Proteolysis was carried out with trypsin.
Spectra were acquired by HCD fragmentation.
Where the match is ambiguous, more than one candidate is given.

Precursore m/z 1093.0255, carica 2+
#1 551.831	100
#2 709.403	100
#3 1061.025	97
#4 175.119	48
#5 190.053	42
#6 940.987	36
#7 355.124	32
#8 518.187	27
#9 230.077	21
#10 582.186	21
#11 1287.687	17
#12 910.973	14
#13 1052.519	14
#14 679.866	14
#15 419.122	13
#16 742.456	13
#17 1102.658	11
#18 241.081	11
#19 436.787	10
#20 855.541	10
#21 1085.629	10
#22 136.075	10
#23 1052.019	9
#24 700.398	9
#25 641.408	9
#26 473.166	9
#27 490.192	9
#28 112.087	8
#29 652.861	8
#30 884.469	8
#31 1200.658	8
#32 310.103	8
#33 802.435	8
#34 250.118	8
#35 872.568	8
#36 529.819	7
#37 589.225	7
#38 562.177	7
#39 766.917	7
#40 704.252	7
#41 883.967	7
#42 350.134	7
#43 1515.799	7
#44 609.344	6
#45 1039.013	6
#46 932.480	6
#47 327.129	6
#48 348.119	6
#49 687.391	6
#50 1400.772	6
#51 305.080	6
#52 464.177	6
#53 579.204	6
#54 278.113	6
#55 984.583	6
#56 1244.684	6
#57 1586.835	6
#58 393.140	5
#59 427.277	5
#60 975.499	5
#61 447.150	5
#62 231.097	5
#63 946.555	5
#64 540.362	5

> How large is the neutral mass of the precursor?
2184.036 Da. Working: subtract the proton mass 1.00728 from the m/z, then multiply by 2.

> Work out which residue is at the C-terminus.
The residue is arginine (R).

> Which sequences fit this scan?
{"[Acetyl]-M[Oxidation]DNYADLSDTELTTLLRR": "99%"}

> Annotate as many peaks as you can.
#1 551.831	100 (y9++)
#2 709.403	100 (y12++)
#3 1061.025	97 (precursor-CH4SO++)
#4 175.119	48 (y1)
#5 190.053	42 (b1)
#6 940.987	36 (y16++)
#7 355.124	32 (b3-CH4SO)
#8 518.187	27 (b4-CH4SO)
#9 230.077	21 (DN internal)
#10 582.186	21 (b4)
#11 1287.687	17 (y11-NH3)
#12 910.973	14 (unassigned)
#13 1052.519	14 (unassigned)
#14 679.866	14 (unassigned)
#15 419.122	13 (b3)
#16 742.456	13 (y6-NH3)
#17 1102.658	11 (y9)
#18 241.081	11 (b2-CH4SO)
#19 436.787	10 (unassigned)
#20 855.541	10 (y7-NH3)
#21 1085.629	10 (y9-NH3)
#22 136.075	10 (Imm-Y)
#23 1052.019	9 (unassigned)
#24 700.398	9 (y12-H2O++)
#25 641.408	9 (y5-NH3)
#26 473.166	9 (unassigned)
#27 490.192	9 (unassigned)
#28 112.087	8 (Imm-R-NH3)
#29 652.861	8 (y11++)
#30 884.469	8 (y15++ isotope)
#31 1200.658	8 (y10-NH3)
#32 310.103	8 (unassigned)
#33 802.435	8 (y14++)
#34 250.118	8 (NY-CO internal)
#35 872.568	8 (y7)
#36 529.819	7 (unassigned)
#37 589.225	7 (b5-CH4SO)
#38 562.177	7 (unassigned)
#39 766.917	7 (y13++)
#40 704.252	7 (b6-CH4SO)
#41 883.967	7 (y15++)
#42 350.134	7 (YAD internal)
#43 1515.799	7 (y13-NH3)
#44 609.344	6 (y10++)
#45 1039.013	6 (unassigned)
#46 932.480	6 (y16-NH3++)
#47 327.129	6 (unassigned)
#48 348.119	6 (unassigned)
#49 687.391	6 (unassigned)
#50 1400.772	6 (y12-NH3)
#51 305.080	6 (b2)
#52 464.177	6 (DNYA internal)
#53 579.204	6 (unassigned)
#54 278.113	6 (NY internal)
#55 984.583	6 (y8-NH3)
#56 1244.684	6 (unassigned)
#57 1586.835	6 (y14-NH3)
#58 393.140	5 (DNY internal)
#59 427.277	5 (y3-NH3)
#60 975.499	5 (unassigned)
#61 447.150	5 (unassigned)
#62 231.097	5 (TE internal)
#63 946.555	5 (unassigned)
#64 540.362	5 (y4-NH3)

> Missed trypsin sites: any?
The sequence shows 1: after R17.